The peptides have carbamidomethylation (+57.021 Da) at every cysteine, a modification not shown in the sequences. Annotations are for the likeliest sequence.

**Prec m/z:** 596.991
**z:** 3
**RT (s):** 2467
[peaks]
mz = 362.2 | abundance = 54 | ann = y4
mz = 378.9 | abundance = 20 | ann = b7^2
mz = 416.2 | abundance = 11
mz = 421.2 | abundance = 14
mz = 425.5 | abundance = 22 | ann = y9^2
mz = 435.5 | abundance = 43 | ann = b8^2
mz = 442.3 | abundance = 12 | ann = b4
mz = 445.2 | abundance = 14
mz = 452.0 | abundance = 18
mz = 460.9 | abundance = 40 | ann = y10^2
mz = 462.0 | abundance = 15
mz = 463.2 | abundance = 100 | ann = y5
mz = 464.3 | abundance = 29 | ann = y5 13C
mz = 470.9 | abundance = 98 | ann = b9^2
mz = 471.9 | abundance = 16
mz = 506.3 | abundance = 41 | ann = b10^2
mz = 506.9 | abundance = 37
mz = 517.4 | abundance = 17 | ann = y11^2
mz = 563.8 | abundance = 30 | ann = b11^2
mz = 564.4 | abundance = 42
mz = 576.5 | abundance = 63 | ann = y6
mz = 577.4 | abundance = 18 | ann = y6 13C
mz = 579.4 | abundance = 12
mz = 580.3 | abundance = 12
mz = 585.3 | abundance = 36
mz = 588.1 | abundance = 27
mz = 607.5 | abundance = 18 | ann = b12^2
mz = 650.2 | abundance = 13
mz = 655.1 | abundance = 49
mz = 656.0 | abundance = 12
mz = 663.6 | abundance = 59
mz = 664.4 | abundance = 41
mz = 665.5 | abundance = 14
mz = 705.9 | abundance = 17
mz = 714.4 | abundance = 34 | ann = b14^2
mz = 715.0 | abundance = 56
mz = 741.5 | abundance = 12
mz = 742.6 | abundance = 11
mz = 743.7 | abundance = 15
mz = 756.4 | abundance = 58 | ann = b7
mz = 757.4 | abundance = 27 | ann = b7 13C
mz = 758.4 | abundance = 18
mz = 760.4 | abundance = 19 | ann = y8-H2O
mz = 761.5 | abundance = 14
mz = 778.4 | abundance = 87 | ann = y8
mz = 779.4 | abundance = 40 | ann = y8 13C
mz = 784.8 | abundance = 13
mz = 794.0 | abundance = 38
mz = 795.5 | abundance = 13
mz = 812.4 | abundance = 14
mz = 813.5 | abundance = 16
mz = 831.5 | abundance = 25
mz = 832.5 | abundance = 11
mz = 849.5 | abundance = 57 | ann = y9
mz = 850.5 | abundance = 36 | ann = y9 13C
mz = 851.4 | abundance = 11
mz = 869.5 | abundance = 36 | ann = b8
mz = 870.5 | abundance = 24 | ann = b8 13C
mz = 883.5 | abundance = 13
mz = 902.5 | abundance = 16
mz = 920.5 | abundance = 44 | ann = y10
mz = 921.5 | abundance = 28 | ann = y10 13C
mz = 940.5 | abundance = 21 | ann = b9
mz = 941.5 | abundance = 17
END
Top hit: KIAEENAIAADSITGTGK
Confidence: weak, 50%
Competing matches: KIAEENALAADSITGTGK - weak, 50%
These differ only by I and L, which have the same mass.
Measured neutral mass: 1787.951 Da

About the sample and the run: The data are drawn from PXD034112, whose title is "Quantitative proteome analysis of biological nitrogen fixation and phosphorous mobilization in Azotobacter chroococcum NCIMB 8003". Conditions of this sample: organism: Azotobacter chroococcum; strain: NCIMB 8003; material: cells. Protein cleavage by trypsin. Fragmentation: CID; instrument: Orbitrap Fusion. The fragment scans are low resolution (about ±0.5 m/z).